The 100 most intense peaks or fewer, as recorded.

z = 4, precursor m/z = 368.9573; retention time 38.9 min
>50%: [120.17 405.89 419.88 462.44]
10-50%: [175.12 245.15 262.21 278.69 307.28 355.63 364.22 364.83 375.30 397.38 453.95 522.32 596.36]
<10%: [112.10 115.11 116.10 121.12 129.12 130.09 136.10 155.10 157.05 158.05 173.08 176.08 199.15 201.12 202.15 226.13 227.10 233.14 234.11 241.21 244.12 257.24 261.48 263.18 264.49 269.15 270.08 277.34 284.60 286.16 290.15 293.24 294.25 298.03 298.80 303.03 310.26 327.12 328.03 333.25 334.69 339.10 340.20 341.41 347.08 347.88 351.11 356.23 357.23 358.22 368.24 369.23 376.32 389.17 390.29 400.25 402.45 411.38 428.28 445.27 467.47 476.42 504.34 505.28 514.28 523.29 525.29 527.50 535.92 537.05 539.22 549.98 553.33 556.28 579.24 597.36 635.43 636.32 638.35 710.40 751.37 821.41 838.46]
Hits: {"RENRGPQIFLSR": 0.99}
Molecular formula: C63H105N23O18; Monoisotopic mass: 1471.8008 Da; Share of listed intensity explained: 47%; Cleavages seen: 9 of 11; Observed mass: 1471.800 Da; Residues whose order the peaks leave open: R1-E2, N3-R4
Peak annotations: 120.17 -> Imm-F; 175.12 -> y(1); 245.15 -> y(2)-NH3; 262.21 -> y(2); 278.69 -> b(4)^2+; 286.16 -> b(2); 307.28 -> b(5)^2+; 355.63 -> b(6)^2+; 364.83 -> precursor-H2O^4+; 375.30 -> y(3); 376.32 -> y(3) 13C; 419.88 -> b(7)^2+; 476.42 -> b(8)^2+; 522.32 -> y(4); 523.29 -> y(4) 13C; 549.98 -> b(9)^2+; 596.36 -> b(5)-NH3; 597.36 -> b(5)-NH3 13C; 635.43 -> y(5); 636.32 -> y(5) 13C; 710.40 -> b(6); 838.46 -> b(7)

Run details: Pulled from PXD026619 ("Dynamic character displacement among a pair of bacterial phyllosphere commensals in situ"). Species listed for the study: Rhizobium sp. Leaf68 and Sphingomonas sp. Leaf257. Proteins were proteolysed with trypsin. MS instrument: Orbitrap Fusion | fragmentation: HCD. Fragment tolerance: 0.5 m/z.